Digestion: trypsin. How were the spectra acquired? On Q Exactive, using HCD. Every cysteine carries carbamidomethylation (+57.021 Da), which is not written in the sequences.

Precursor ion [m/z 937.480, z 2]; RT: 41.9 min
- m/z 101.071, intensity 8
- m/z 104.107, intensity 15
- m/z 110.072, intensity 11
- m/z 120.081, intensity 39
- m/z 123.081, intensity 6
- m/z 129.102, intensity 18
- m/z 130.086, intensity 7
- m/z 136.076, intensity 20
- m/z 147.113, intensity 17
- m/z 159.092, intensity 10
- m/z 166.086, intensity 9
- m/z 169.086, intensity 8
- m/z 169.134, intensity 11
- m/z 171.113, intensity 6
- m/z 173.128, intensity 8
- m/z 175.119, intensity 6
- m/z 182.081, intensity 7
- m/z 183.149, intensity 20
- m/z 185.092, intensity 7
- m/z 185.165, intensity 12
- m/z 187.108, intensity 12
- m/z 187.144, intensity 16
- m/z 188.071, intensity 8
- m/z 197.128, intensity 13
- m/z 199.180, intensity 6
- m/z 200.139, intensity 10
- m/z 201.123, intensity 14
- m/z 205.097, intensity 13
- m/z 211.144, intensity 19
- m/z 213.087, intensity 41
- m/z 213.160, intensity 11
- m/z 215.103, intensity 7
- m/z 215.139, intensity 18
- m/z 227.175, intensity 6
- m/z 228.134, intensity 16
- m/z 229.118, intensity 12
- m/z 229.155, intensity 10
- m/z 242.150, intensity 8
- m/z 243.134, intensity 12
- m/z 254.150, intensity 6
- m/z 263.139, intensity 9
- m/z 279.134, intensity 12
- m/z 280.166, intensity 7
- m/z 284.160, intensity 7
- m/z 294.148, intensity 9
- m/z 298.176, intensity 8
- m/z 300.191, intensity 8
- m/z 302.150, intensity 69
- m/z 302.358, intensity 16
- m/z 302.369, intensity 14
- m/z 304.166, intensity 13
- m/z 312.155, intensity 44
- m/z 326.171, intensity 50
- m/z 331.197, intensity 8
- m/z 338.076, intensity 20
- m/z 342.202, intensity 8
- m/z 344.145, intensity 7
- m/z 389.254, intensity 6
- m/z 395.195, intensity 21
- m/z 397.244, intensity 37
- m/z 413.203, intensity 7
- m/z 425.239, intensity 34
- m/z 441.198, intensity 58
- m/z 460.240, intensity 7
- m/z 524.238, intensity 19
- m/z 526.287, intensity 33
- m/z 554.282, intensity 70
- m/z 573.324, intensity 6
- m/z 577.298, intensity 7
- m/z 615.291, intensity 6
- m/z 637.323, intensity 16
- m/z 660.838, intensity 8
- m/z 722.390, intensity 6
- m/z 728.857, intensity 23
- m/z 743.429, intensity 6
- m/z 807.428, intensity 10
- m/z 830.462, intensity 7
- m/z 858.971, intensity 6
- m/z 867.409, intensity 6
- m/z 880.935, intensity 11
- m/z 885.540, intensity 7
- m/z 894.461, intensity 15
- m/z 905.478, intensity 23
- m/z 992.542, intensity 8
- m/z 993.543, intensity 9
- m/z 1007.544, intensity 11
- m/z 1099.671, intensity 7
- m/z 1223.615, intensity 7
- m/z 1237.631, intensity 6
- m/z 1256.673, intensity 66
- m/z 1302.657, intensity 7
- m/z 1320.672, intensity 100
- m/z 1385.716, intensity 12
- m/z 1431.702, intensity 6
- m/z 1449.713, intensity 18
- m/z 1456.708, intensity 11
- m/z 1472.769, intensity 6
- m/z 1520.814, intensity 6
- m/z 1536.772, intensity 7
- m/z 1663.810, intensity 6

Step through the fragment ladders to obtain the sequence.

The precursor ion at m/z 937.480 carries charge 2+, so its neutral mass is 1872.945 Da.

In the y series, reading runs from the C-terminus and begins at water plus a proton (19.018):
y1 147.113: +128.095 = K
y2 294.148: +147.035 = M(+15.99)
y3 395.195: +101.047 = T
y4 524.238: +129.043 = E
y5 637.323: +113.085 = L/I
y7 807.428: +170.105 = perhaps A + V, or G + L/I (order unknown)
y8 894.461: +87.033 = S
y9 1007.544: +113.083 = L/I
y11 1223.615: +216.071 = perhaps D + T, or E + S (order unknown)
y12 1320.672: +97.057 = P
y13 1449.713: +129.041 = E
y15 1663.810: +214.097 = perhaps D + V (order unknown)
Whole peptide (MH+) minus the last y ion: 210.14 = perhaps L/I + P (order unknown)

b series, N-terminal residue first, counted from a proton (1.007):
b2 211.144: +210.137 = perhaps L/I + P (order unknown)
b3 326.171: +115.027 = D
b4 425.239: +99.068 = V
b5 554.282: +129.043 = E
b? 867.409: +313.127 = an open gap
b? 1237.631: +370.222 = an open gap

So far the sequence reads {210.137}DVEP{216.071}LS{170.105}LETM(ox)K, with masses in place of the unread parts. L is written for L/I.

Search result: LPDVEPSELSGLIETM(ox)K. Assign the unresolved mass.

210.137 = LP (calculated 210.137)
216.071 = SE (calculated 216.075)
170.105 = GL (calculated 170.106)
The whole peptide comes to 1872.939 Da, against 1872.945 measured.

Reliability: 0.99
Marked peaks: y1+ (147.113), y2+ (294.148), y3+ (395.195), y4+ (524.238), y5+ (637.323), y7+ (807.428), y8+ (894.461), y9+ (1007.544), y11+ (1223.615), y12+ (1320.672), y12++ (660.838), y13+ (1449.713), y15+ (1663.810), y16++ (880.935), b2+ (211.144), b3+ (326.171), b4+ (425.239), b5+ (554.282), b8+ (867.409), b12+ (1237.631), y1-H2O+ (129.102), y1-NH3+ (130.086), y3-CH4SO+ (331.197), y4-CH4SO+ (460.240), y5-CH4SO+ (573.324), y7-CH4SO+ (743.429), y8-CH4SO+ (830.462), y12-CH4SO+ (1256.673), y12-H2O+ (1302.657), y13-CH4SO+ (1385.716), y13-H2O+ (1431.702), a2+ (183.149), a3+ (298.176), a4+ (397.244), a5+ (526.287), p-CH4SO++ (905.478), internal PDV (312.155), internal DVE (344.145), internal VEPS (413.203), internal PDVE (441.198)